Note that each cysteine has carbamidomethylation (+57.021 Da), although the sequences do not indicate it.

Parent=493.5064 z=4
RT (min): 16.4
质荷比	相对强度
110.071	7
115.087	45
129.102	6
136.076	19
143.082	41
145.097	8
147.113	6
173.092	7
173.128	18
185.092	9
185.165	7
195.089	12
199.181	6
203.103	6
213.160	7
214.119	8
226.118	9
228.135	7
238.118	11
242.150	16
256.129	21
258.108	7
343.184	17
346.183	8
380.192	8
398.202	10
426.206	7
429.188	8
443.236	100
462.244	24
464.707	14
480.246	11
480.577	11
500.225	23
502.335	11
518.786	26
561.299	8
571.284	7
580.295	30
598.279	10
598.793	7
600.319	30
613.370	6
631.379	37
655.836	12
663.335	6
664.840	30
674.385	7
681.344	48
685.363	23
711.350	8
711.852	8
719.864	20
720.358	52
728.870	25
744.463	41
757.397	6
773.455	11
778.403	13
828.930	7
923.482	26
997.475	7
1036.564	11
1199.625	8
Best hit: AAATTVQEYLK[GG]THPGNR, probability 0.99
Modifications: a diglycine remnant of ubiquitin on K11 | Chemical formula: C84H135N27O28 | Theoretical neutral mass: 1969.9970 Da | Share of listed intensity explained: 62% | Protein: Villin-1 (Vil1, Q62468) | Protein's organism: Mus musculus | Observed mass: 1969.996 Da
Ion assignments:
* 346.183 = y3
* 443.236 = y4
* 580.295 = y5
* 681.344 = y6
* 923.482 = y7
* 462.244 = y7^2
* 1036.564 = y8
* 518.786 = y8^2
* 1199.625 = y9
* 600.319 = y9^2
* 664.840 = y10^2
* 728.870 = y11^2
* 778.403 = y12^2
* 828.930 = y13^2
* 143.082 = b2
* 214.119 = b3
* 426.206 = y4-NH3
* 663.335 = y6-H2O
* 655.836 = y10-H2O^2
* 719.864 = y11-H2O^2
* 720.358 = y11-NH3^2
* 398.202 = b5-H2O
* 115.087 = a2
* 145.097 = internal AT-CO
* 173.092 = internal AT
* 185.092 = internal TT-H2O
* 203.103 = internal TT
* 228.135 = internal VQ
* 258.108 = internal QE
* 110.071 = Imm-H
* 136.076 = Imm-Y

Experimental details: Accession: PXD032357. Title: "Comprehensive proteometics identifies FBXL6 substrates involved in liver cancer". The analysed material came from Mus musculus. Sample conditions: material: liver tissue; health: hepatocellular carcinoma. Proteins were cut into peptides with trypsin. The measurements used Orbitrap Fusion as the mass spectrometer and HCD for fragmentation.